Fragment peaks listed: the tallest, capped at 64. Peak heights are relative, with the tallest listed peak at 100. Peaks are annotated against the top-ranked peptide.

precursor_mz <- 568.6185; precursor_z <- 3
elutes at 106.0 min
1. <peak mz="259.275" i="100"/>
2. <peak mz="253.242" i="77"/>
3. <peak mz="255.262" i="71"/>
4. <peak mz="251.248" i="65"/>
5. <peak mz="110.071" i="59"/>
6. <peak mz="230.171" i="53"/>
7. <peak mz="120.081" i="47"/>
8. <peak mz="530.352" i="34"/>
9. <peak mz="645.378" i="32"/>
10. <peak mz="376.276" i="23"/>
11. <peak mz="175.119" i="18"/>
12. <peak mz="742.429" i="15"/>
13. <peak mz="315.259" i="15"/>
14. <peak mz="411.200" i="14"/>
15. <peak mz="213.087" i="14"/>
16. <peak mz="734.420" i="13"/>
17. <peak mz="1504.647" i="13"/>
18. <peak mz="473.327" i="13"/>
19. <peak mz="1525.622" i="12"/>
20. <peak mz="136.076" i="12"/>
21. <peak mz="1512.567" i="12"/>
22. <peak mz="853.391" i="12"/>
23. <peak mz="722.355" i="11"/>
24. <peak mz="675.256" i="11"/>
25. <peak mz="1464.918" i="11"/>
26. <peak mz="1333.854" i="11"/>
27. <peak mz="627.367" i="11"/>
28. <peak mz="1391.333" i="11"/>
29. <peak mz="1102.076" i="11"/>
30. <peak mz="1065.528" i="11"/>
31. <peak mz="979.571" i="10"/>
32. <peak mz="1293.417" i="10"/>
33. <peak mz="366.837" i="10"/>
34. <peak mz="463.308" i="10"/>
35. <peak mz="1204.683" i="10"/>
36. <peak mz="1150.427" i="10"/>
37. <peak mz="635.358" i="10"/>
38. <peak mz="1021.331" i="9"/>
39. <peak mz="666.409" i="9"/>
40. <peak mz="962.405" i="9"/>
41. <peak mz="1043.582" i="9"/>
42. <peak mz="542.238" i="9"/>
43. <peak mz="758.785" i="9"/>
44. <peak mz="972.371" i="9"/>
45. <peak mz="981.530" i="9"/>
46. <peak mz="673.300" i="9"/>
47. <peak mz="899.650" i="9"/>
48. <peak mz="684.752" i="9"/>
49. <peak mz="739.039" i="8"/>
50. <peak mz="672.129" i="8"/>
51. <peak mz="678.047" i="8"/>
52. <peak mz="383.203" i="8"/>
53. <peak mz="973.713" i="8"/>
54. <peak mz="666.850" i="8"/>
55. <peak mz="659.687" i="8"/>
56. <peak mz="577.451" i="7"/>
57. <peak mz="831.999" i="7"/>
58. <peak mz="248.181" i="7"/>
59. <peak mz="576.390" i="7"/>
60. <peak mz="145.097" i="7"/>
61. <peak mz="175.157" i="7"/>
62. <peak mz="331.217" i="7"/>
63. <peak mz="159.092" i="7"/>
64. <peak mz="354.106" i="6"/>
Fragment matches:
y1 +K(tmt): 376.276
y2 +P: 473.327
y3 +G: 530.352
y4 +D: 645.378
y5 +P: 742.429
b4: 411.200
b5 +M: 542.238
b8 +SWF: 962.405
y4-H2O: 627.367
a2: 145.097
a4: 383.203
immonium H: 110.071
immonium F: 120.081
immonium W: 159.092
tag ion: 230.171
Likeliest peptide: TATHMSWFPDGPK(tmt)
Confidence: confident
Elemental formula: C75[13C]4H115N18[15N]O21S | Calculated monoisotopic mass: 1702.8340 Da | Mass error: -0.2 ppm | Share of listed intensity explained: 31% | Observed mass: 1702.834 Da

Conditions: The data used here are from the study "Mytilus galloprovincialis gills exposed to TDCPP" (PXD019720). The sample was obtained from Mytilus galloprovincialis. Conditions of this sample: run type: fraction series; material: gills; mixed conditions: control, solvent control (acetone) and TDCPP 10 µg/L at 7 and 28 days; extract: high pH reversed-phase peptide fraction; fraction: fraction 6. Digestion was done with trypsin. For these measurements the instrument was LTQ Orbitrap Elite.